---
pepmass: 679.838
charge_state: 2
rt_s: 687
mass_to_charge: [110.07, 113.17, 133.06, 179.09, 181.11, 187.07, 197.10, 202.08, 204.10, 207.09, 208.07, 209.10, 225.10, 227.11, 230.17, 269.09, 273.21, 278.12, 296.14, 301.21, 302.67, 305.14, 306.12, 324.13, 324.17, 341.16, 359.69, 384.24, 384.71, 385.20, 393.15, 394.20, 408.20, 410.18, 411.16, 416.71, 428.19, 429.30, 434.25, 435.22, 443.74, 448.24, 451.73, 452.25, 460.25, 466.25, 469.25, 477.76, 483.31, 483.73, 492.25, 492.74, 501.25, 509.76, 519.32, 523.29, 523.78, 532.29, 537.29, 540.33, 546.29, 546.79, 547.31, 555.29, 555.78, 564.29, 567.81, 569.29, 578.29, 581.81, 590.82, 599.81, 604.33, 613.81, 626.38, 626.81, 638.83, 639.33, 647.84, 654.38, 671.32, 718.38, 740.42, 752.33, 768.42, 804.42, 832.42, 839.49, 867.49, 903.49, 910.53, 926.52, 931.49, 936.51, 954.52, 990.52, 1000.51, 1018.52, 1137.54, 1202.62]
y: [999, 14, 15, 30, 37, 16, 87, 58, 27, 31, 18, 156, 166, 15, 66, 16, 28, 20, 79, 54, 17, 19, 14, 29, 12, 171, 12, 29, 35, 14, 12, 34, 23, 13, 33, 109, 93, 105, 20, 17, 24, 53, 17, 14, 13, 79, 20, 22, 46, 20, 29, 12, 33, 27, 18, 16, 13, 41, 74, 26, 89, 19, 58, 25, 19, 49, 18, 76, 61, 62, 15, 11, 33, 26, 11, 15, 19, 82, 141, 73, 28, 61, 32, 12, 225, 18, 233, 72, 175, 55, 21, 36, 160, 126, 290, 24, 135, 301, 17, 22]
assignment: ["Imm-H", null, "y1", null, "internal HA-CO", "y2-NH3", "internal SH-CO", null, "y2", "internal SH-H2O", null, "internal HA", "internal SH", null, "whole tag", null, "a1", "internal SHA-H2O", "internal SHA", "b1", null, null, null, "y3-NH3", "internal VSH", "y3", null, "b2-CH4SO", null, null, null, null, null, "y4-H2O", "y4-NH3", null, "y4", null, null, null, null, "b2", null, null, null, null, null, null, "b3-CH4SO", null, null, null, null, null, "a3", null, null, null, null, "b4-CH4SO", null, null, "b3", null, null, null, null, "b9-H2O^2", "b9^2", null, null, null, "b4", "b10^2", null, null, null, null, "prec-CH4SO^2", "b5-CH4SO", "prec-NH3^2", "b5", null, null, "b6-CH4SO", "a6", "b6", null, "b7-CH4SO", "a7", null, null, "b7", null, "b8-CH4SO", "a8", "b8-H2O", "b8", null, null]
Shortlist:
1) (tmt)-AM(ox)VGNNVSHAN - 99%
Molecular formula: C52[13C]4H92N17[15N]O19S
Calculated mass: 1357.6611 Da
Explained intensity: 71%
Cleavages seen: 10 of 10
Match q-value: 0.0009
Protein: Large ribosomal subunit protein bL28 (rpmB, A0A1Z3W4J5)
Peptide ends: one end was not made by the enzyme

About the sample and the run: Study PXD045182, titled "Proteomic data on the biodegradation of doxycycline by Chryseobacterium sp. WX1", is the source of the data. The sample under study is from Chryseobacterium sp. P567. Experimental condition: strain: WX1; material: cells; time: 24 h; medium: doxycycline degradation medium. Protease used: trypsin. Fragmentation: HCD; instrument: Orbitrap Exploris 480.